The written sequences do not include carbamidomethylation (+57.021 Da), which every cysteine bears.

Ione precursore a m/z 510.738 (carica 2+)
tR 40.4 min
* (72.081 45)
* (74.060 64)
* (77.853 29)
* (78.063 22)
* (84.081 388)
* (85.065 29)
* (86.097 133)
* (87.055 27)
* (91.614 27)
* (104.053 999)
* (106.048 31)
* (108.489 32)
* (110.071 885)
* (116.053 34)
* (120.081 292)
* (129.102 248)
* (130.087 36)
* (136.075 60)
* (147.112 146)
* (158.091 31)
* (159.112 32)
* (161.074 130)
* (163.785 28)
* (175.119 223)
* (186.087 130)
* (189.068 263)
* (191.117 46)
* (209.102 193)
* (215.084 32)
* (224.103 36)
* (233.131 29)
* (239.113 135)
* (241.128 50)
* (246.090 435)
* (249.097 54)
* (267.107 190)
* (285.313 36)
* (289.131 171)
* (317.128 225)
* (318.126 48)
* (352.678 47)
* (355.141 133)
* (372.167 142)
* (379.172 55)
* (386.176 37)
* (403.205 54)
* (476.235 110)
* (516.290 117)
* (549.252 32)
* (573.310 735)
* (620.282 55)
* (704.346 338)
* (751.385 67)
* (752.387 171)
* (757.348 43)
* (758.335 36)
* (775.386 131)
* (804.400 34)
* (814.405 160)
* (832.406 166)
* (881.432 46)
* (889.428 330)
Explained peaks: 175.119 -> y(1), 403.205 -> y(3), 516.290 -> y(4), 573.310 -> y(5), 704.346 -> y(6), 352.678 -> y(6)^2, 775.386 -> y(7), 832.406 -> y(8), 889.428 -> y(9), 189.068 -> b(2), 246.090 -> b(3), 317.128 -> b(4), 158.091 -> y(1)-NH3, 386.176 -> y(3)-NH3, 161.074 -> a(2), 289.131 -> a(4), 186.087 -> internal-GGA, 86.097 -> L/I immonium, 87.055 -> N immonium, 104.053 -> M immonium
Leading candidate: MGGAMGINNR [99%]
Chemical formula: C39H69N15O13S2; Calculated mass: 1019.4641 Da; Explained intensity: 52%; Protein: Non-POU domain-containing octamer-binding protein (NONO, Q15233); Protein's organism: Homo sapiens

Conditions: The sample originates from Homo sapiens. The sample: strain: K562; treatment: none (nuclear proteome); extract: nuclear extract, FASP digest; method: label-free, SAX fractionation; fraction: SAX pH 11. For these spectra the fragmentation method was HCD.